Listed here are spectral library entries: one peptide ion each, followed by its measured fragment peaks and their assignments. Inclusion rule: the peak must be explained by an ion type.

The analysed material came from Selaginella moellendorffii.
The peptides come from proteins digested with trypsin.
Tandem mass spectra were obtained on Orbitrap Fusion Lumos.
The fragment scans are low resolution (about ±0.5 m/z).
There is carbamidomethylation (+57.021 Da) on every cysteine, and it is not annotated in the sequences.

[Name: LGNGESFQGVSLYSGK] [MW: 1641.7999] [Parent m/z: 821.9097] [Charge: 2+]
|Peak|mz|rel. int.|Ion|
|:---|:---|:---|:---|
|1|1085.92|29|y10|
|2|989.59|32|b10|
|3|938.71|21|y9|
|4|812.51|100|prec-H2O(2+)|
|5|655.44|29|y6 iso1|
|6|654.56|60|y6|
Posterior probability: 0.99